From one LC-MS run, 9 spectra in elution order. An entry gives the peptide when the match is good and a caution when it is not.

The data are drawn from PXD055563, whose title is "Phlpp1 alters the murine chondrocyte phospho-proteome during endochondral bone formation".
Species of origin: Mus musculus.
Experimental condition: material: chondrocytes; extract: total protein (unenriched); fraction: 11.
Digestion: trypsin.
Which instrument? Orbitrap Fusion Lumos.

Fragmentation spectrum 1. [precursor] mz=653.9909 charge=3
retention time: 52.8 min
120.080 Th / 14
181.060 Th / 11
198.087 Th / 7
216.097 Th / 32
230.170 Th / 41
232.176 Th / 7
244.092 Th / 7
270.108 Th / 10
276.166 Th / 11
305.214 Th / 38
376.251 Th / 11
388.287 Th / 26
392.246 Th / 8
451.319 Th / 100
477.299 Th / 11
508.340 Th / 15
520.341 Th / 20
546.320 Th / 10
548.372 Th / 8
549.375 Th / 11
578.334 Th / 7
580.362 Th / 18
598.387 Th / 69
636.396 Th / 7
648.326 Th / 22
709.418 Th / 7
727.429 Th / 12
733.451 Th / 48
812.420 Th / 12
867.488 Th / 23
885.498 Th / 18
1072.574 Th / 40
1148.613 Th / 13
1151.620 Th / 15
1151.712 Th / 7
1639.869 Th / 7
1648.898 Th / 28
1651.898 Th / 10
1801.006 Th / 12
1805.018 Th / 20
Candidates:
* SQSNESAGSQVGTEFK[+304.2071] [very likely, 90%]
Explained intensity: 40%
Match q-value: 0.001
Protein: E3 SUMO-protein ligase RanBP2 (Ranbp2, Q9ERU9)
Order not shown by the fragments: S1-Q2, S3-V11, G12-T13
Marked peaks:
ion	m/z
immonium F	120.080
b_2-H2O	198.087
b_2	216.097
whole tag	305.214
y_1	451.319
y_2	598.387
y_3-H2O	709.418
y_3	727.429
y_5-H2O	867.488
y_5	885.498

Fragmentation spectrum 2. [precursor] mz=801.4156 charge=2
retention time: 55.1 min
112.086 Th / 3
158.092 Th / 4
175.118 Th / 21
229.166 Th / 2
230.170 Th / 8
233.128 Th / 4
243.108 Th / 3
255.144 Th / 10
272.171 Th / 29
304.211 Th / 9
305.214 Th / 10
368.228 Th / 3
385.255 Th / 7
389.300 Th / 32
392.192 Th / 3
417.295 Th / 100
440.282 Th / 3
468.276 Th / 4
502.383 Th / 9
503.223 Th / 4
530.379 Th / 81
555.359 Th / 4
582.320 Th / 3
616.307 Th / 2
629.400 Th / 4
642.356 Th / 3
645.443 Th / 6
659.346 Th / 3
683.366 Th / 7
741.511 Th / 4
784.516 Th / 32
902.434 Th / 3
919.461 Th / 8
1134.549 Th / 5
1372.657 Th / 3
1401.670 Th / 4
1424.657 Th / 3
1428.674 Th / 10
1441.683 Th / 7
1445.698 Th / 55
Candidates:
* [+304.2071]-YGGTPYGGQIER [very likely, 85%]
Explained intensity: 14%
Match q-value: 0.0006
Protein: Nucleolar RNA helicase 2 (Ddx21, Q9JIK5)
Order not shown by the fragments: P5-Y6, G7-E11
Marked peaks:
ion	m/z
immonium R-NH3	112.086
y_1-NH3	158.092
y_1	175.118
whole tag	305.214
a_1	440.282
b_1	468.276
b_3	582.320
y_6	659.346
b_4	683.366
y_8-NH3	902.434
y_8	919.461
y_11	1134.549

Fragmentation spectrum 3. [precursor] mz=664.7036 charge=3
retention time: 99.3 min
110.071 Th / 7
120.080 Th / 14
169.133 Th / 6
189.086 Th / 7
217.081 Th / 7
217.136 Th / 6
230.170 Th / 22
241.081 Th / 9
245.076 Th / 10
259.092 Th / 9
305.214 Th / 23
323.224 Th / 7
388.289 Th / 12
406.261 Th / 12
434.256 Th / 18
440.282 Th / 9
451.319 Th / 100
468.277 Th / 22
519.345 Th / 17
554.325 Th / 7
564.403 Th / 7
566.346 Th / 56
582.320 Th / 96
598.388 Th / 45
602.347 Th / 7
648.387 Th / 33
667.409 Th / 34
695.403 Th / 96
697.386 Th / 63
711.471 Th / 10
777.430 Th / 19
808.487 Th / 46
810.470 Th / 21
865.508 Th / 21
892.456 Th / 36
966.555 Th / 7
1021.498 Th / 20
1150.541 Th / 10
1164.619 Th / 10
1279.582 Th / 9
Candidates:
* [+304.2071]-YNILGTN[+0.9840]TIMDK[+304.2071] [very likely, 95%]
Explained intensity: 64%
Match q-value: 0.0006
Protein: Heterogeneous nuclear ribonucleoprotein U (Hnrnpu, Q8VEK3)
Order not shown by the fragments: N7-T8
Marked peaks:
ion	m/z
int(TN[+0.9840]-CO)	189.086
int(TN[+0.9840])	217.081
whole tag	305.214
a_1	440.282
y_1	451.319
b_1	468.277
a_2	554.325
y_2	566.346
b_2	582.320
a_3	667.409
b_3	695.403
y_3	697.386
b_4	808.487
y_4	810.470
b_5	865.508
b_6	966.555
b_8-H2O	1164.619

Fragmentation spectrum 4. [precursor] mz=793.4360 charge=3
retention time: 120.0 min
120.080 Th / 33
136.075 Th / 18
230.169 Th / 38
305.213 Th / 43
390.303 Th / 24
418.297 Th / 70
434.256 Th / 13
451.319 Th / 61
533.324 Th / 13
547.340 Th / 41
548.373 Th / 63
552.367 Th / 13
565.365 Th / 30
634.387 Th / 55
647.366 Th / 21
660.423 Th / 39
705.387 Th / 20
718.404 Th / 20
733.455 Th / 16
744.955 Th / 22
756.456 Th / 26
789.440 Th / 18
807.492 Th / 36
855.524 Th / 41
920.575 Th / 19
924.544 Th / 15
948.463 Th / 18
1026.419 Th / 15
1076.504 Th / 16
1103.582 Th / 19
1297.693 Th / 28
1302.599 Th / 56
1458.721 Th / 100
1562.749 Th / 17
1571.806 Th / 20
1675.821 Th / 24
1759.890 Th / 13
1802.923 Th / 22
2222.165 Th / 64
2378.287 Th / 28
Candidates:
* [+304.2071]-LELFLPEEYPMAAPK[+304.2071] with a sodium ion in place of a proton (+21.982 Da) (unlocalised) [very likely, 90%]
Protein: Ubiquitin-conjugating enzyme E2 N (Ube2n, P61089)
Marked peaks:
ion	m/z
immonium F	120.080
immonium Y	136.075
whole tag	305.213
a_1	390.303
b_1	418.297
y_1	451.319
b_2	547.340
y_2	548.373
b_3	660.423
b_4	807.492
b_5	920.575
b_8	1297.693
y_10	1458.721
y_11	1571.806
b_12	1759.890
precursor	2378.287

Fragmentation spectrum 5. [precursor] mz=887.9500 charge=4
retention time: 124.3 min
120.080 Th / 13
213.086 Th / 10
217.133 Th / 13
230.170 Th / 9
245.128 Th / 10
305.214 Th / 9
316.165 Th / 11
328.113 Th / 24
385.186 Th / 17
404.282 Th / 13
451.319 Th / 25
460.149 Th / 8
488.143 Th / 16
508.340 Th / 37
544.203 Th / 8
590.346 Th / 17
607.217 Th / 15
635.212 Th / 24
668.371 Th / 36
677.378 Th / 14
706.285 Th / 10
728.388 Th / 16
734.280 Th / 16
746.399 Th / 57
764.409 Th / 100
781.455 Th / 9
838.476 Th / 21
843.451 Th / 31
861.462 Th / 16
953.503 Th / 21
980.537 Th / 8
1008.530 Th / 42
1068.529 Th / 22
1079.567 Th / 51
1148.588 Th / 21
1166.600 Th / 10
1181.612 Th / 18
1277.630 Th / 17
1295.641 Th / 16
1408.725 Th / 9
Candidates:
* [+304.2071]-VADSSPFASELLIPDDC[+57.0215]FVLDN[+0.9840]GLC[+57.0215]GK[+304.2071] [near certain, 99%]
Explained intensity: 90%
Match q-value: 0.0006
Protein: Macrophage-capping protein (Capg, Q99LB4)
Order not shown by the fragments: A2-D3, L12-V19
Marked peaks:
ion	m/z
immonium F	120.080
int(PD)	213.086
int(PF-CO)	217.133
int(PF)	245.128
whole tag	305.214
int(PFA)	316.165
int(PDD)	328.113
b_1	404.282
y_1	451.319
int(PDDC[+57.0215])	488.143
y_2	508.340
b_3	590.346
int(PDDC[+57.0215]F)	635.212
y_3	668.371
b_4	677.378
int(PDDC[+57.0215]FV)	734.280
b_5-H2O	746.399
b_5	764.409
y_4	781.455
y_5	838.476
b_6-H2O	843.451
b_6	861.462
y_6	953.503
a_7	980.537
b_7	1008.530
y_7	1068.529
b_8	1079.567
b_9-H2O	1148.588
b_9	1166.600
y_8	1181.612
b_10-H2O	1277.630
b_10	1295.641
b_11	1408.725

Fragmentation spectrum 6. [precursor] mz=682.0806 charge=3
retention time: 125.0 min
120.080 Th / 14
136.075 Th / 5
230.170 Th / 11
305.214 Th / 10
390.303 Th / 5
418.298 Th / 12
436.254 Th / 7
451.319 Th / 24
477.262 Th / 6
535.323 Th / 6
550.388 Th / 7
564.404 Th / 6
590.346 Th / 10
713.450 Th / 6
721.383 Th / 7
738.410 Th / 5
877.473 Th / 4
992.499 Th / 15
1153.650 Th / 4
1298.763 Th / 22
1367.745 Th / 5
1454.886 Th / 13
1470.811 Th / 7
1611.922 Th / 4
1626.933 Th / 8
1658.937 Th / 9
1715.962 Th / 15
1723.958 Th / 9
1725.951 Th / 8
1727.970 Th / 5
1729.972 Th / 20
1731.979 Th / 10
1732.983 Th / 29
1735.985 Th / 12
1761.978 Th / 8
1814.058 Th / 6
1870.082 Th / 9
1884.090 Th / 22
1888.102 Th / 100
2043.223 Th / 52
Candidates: no confident match

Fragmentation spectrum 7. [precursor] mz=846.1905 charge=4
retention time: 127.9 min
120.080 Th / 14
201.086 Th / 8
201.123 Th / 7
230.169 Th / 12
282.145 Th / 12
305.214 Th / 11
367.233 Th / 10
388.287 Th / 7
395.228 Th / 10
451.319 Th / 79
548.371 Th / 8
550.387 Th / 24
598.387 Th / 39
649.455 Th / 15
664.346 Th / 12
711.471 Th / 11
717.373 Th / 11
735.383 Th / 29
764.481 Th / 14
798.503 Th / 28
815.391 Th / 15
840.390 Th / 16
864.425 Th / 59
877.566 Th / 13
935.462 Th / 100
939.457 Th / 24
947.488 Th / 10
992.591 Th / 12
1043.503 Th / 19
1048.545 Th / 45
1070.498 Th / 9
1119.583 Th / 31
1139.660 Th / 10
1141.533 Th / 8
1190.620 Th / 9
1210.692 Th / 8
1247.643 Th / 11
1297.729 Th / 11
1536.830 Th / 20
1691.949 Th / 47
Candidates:
* [+304.2071]-EETAEALAAGVDIAEFSVGGM[+15.9949]DVSLFK[+304.2071] via the M+1 peak [very likely, 90%]
Explained intensity: 60%
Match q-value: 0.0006
Protein: UDP-glucose:glycoprotein glucosyltransferase 1 (Uggt1, Q6P5E4)
Order not shown by the fragments: E1-T3, V11-V23
Marked peaks:
ion	m/z
immonium F	120.080
int(AE)	201.086
int(SL)	201.123
whole tag	305.214
y_1	451.319
y_2	598.387
b_3	664.346
y_3	711.471
b_4-H2O	717.373
b_4	735.383
y_4	798.503
b_5	864.425
b_6	935.462
b_7	1048.545
b_8	1119.583
b_9	1190.620
b_10	1247.643

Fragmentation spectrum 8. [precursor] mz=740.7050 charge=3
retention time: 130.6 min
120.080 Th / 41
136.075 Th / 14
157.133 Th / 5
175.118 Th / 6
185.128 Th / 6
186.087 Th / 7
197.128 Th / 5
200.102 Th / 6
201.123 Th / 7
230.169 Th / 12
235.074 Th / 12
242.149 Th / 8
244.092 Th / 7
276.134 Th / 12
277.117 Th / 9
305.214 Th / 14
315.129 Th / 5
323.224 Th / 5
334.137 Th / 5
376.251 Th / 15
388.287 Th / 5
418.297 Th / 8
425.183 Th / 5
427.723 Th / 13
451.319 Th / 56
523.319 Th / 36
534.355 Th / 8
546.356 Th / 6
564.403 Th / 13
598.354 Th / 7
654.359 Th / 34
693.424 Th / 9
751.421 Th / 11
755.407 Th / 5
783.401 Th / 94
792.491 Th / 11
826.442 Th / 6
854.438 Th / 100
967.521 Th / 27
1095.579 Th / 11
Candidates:
* [+304.2071]-AFMEALQAGADISM[+15.9949]IGQF [very likely, 90%]
Explained intensity: 71%
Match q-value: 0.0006
Order not shown by the fragments: A8-F18
Marked peaks:
ion	m/z
immonium F	120.080
int(AL-CO)	157.133
int(AL)	185.128
int(GQ)	186.087
int(QA)	200.102
int(IS)	201.123
int(SM[+15.9949])	235.074
int(LQ)	242.149
int(GAD)	244.092
y_2-H2O	276.134
y_2-NH3	277.117
whole tag	305.214
int(AGAD)	315.129
y_3-NH3	334.137
b_1	376.251
b_2	523.319
b_3	654.359
a_4	755.407
b_4	783.401
a_5	826.442
b_5	854.438
b_6	967.521
b_7	1095.579

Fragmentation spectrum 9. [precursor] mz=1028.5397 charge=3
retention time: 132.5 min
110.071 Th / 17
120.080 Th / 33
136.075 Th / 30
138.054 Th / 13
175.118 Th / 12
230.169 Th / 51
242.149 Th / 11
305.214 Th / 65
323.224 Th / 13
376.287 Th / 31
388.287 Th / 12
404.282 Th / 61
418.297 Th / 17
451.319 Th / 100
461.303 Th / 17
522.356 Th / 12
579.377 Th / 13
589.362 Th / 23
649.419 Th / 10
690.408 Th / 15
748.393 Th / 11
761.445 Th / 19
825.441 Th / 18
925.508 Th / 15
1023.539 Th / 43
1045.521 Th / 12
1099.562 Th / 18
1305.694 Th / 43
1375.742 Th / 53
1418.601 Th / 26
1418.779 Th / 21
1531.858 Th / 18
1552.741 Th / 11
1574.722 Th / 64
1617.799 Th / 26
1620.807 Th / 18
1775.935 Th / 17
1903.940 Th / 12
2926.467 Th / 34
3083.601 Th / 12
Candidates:
* [+304.2071]-VGQTAFDVADEDILGYLEELQK[+304.2071] + a sodium ion in place of a proton (+21.982 Da) (site open) [very likely, 90%]
Protein: Protein phosphatase 1 regulatory subunit 12A (Ppp1r12a, Q9DBR7)
Marked peaks:
ion	m/z
immonium F	120.080
immonium Y	136.075
int(LQ)	242.149
whole tag	305.214
a_1	376.287
b_1	404.282
y_1	451.319
b_2	461.303
y_2	579.377
b_3	589.362
b_4	690.408
b_5	761.445
b_7	1023.539
y_8	1305.694
y_9	1418.779
y_10	1531.858
b_12	1552.741
y_12	1775.935
precursor	3083.601